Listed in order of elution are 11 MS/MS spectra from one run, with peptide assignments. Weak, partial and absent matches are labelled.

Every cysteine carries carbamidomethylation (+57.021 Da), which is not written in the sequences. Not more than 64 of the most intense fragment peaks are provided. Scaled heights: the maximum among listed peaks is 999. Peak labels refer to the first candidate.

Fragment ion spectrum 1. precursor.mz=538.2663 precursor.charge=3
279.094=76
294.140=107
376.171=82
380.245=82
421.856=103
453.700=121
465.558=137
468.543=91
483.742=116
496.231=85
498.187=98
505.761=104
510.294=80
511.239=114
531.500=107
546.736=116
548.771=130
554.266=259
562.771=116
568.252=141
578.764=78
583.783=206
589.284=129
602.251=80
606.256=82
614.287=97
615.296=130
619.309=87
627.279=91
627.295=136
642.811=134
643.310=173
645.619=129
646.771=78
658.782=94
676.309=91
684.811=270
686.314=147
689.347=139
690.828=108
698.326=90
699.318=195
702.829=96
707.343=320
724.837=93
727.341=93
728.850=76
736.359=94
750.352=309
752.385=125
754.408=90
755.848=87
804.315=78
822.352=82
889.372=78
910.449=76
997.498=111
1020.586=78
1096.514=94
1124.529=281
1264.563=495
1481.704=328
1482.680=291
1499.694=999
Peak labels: 376.171 is y3, 754.408 is y6, 997.498 is y8, 614.287 is y10++, 642.811 is y11++, 1499.694 is y13, 750.352 is y13++, 1124.529 is b10, 562.771 is b10++, 619.309 is b11++, 1481.704 is b13, 698.326 is y12-NH3++, 1482.680 is y13-NH3, 554.266 is b10-NH3++, 643.310 is y11++ M+1
Matches:
- ISQGTENEKHLEDL	firm, 99%
Modified residues: none | Organism: Flavobacterium johnsoniae

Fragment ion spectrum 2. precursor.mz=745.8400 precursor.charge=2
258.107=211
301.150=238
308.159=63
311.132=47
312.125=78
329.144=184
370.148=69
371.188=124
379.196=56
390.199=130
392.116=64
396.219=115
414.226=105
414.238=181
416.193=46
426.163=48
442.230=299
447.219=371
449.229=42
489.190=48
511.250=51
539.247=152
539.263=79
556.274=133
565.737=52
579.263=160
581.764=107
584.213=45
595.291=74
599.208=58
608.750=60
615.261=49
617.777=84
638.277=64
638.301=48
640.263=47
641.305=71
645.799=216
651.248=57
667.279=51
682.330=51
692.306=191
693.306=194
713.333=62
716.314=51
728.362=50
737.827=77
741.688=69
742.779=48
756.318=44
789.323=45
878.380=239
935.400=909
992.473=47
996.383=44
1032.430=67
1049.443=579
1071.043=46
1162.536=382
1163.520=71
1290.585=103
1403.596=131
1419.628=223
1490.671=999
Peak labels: 390.199 is y4, 447.219 is y5, 692.306 is y7, 878.380 is y8, 935.400 is y9, 1049.443 is y10, 1162.536 is y11, 581.764 is y11++, 1290.585 is y13, 645.799 is y13++, 1419.628 is y14, 258.107 is b3, 329.144 is b4, 442.230 is b5, 556.274 is b6, 1032.430 is y10-NH3, 311.132 is b4-H2O, 539.247 is b6-NH3, 595.291 is b7-H2O, 301.150 is a4, 1490.671 is precursor, 489.190 is internal GWNM
Matches:
- AEGALNGWNMGGDAK	firm, 99%
Modified residues: none | Organism: Flavobacterium johnsoniae

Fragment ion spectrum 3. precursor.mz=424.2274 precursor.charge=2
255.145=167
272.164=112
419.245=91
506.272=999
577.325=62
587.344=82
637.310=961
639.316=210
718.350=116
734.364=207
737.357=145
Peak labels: 419.245 is y3, 506.272 is y4, 637.310 is y5, 734.364 is y6, 255.145 is y2-NH3
Matches:
- LPMSFPR	firm, 99%
Modified residues: none

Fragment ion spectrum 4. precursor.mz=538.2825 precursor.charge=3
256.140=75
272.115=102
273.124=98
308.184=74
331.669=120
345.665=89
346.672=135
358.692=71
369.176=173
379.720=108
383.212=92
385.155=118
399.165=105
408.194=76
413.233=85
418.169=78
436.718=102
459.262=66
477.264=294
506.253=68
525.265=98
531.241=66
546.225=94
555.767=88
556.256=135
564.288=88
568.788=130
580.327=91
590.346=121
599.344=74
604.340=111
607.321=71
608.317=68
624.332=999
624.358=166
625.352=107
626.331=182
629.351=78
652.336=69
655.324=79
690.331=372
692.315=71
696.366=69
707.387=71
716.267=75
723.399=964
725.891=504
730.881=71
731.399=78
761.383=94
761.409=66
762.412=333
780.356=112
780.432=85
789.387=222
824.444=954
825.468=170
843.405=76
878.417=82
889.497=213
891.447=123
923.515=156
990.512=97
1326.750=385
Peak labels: 477.264 is y4, 624.332 is y5, 723.399 is y6, 824.444 is y7, 923.515 is y8, 345.665 is b5++, 789.387 is b6, 568.788 is b9++, 652.336 is y11-H2O++, 436.718 is b7-H2O++, 399.165 is internal DPW
Matches:
- YKDPWVTVFSDKK	good, 90%
Modified residues: none

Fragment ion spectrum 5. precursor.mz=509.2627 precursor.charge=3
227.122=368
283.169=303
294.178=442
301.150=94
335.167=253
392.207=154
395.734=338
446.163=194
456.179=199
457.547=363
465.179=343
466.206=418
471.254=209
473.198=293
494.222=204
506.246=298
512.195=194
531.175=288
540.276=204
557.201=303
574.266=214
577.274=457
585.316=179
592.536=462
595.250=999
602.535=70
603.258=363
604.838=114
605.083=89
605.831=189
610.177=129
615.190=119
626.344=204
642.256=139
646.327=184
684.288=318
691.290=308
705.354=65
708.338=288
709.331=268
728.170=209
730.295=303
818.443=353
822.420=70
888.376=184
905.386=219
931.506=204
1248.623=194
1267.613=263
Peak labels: 595.250 is y5, 708.338 is y6, 471.254 is b4, 705.354 is b6, 818.443 is b7, 1248.623 is b11, 227.122 is b4-H2O++, 540.276 is b5-H2O
Matches:
- LKNDSFLLEMGMK	good, 90%
Modified residues: none | Organism: Flavobacterium johnsoniae

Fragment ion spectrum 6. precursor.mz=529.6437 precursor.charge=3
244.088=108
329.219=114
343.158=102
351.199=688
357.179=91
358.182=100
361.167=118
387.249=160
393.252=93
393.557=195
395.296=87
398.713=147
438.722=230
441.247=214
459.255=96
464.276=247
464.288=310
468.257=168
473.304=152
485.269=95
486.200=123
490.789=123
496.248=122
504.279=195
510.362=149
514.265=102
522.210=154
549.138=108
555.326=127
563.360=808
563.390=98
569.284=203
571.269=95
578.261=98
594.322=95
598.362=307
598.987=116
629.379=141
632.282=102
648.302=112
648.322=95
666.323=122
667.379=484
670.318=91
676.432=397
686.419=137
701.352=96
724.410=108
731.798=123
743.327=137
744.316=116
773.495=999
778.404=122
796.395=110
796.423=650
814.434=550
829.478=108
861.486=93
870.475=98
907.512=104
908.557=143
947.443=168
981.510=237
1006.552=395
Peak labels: 351.199 is y3, 464.288 is y4, 563.360 is y5, 676.432 is y6, 773.495 is y7, 387.249 is y7++, 629.379 is y11++, 814.434 is b7, 667.379 is b6-H2O, 796.423 is b7-H2O, 398.713 is b7-H2O++, 1006.552 is b9-H2O, 504.279 is b9-NH3++, 329.219 is internal SLK, 357.179 is internal LNE
Matches:
- ESLKLNEPLVIFGK	good, 90%
Modified residues: none | Organism: Flavobacterium johnsoniae

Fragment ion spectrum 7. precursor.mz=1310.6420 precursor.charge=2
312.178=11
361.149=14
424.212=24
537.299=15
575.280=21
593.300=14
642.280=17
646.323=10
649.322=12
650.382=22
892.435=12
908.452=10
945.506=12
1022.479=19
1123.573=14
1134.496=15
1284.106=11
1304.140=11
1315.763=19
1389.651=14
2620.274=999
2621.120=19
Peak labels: 424.212 is y3, 537.299 is y4, 650.382 is y5, 593.300 is b5, 1022.479 is b9, 1123.573 is y10-NH3, 361.149 is b3-H2O, 575.280 is b5-H2O, 1134.496 is b10-NH3, 2620.274 is precursor
Matches:
- YNTLTNTVDETDLNGGYVLLNYK	tentative, 60%

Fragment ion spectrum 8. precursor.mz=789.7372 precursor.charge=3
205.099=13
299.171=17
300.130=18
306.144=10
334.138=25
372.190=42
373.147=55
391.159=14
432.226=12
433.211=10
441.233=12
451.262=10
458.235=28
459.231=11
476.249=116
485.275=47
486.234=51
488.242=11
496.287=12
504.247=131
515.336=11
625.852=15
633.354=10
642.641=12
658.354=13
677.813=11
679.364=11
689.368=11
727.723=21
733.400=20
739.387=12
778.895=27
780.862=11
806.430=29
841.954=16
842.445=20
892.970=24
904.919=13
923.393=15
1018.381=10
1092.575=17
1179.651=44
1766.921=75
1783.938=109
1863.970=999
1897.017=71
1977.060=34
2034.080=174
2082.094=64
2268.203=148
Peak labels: 496.287 is y9++, 778.895 is y14++, 1766.921 is y16, 1863.970 is y17, 1977.060 is y18, 2034.080 is y19, 727.723 is y20+++, 334.138 is b3, 391.159 is b4, 504.247 is b5, 486.234 is b5-H2O, 306.144 is a3, 476.249 is a5, 205.099 is internal GF
Matches:
- EGFGLPPIEAMSFGKPTFLSNK	good, 90%
Modified residues: none | Organism: Flavobacterium johnsoniae

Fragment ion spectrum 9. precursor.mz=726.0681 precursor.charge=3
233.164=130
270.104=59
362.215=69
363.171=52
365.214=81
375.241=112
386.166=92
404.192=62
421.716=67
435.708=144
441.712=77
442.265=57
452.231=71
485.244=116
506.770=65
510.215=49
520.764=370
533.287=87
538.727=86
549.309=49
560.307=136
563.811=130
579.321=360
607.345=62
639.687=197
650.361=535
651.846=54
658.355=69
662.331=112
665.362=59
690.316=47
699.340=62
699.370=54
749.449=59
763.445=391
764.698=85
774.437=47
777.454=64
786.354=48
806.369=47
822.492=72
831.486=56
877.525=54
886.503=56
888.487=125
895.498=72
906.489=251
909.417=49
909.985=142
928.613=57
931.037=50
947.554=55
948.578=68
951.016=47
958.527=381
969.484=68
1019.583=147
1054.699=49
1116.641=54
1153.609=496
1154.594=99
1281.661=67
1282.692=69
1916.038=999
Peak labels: 579.321 is y4, 650.361 is y5, 763.445 is y6, 947.554 is y8, 909.985 is y15++, 1916.038 is y16, 958.527 is y16++, 233.164 is a2
Matches:
- FIPMNEREIVALIAYIQR	good, 90%
Modified residues: none

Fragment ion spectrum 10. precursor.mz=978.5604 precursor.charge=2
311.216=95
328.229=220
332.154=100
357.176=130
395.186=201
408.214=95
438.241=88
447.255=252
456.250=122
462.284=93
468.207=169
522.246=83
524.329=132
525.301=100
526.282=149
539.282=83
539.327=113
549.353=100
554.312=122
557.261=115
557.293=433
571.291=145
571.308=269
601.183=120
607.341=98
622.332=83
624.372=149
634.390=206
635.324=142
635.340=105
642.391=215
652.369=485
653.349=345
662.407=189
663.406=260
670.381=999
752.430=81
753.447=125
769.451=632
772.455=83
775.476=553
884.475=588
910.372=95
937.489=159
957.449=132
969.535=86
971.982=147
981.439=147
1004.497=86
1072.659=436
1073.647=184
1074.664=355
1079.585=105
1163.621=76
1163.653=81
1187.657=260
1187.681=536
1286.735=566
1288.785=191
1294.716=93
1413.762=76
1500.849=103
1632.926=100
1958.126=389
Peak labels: 662.407 is y6, 775.476 is y7, 1072.659 is y10, 1187.681 is y11, 1286.735 is y12, 328.229 is b3, 571.308 is b5, 670.381 is b6, 769.451 is b7, 884.475 is b8, 1294.716 is b12, 652.369 is b6-H2O, 653.349 is b6-NH3, 752.430 is b7-NH3, 1163.621 is b11-H2O, 357.176 is internal IEN, 525.301 is internal PSIIGG
Matches:
- ITIENVVDPSIIGGFILR	good, 90%
Modified residues: none | Organism: Flavobacterium johnsoniae

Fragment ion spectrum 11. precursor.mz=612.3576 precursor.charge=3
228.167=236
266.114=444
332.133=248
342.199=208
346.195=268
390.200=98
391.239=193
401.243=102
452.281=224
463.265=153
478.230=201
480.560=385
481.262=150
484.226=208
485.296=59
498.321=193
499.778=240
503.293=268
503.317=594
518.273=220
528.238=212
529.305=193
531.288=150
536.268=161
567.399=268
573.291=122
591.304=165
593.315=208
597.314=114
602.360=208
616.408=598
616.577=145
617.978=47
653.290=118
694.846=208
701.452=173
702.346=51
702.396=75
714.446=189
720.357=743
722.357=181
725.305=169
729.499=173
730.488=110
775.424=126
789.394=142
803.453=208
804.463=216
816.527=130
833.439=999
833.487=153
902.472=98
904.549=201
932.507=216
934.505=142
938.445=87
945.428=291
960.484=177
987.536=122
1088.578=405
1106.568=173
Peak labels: 503.317 is y5, 616.408 is y6, 729.499 is y7, 816.527 is y8, 452.281 is y9++, 478.230 is b4, 591.304 is b5, 720.357 is b6, 833.439 is b7, 932.507 is b8, 1106.568 is b10, 702.346 is b6-H2O, 1088.578 is b10-H2O, 390.200 is internal FIE
Matches:
- SDKFIELVSSLILATAK	firm, 99%
Modified residues: none | Organism: Flavobacterium johnsoniae

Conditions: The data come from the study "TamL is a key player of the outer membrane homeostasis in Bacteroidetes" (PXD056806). Sampled organism(s): Flavobacterium johnsoniae. Sample conditions: medium: CYE medium. The proteins were cleaved with trypsin. Instrument | timsTOF Pro.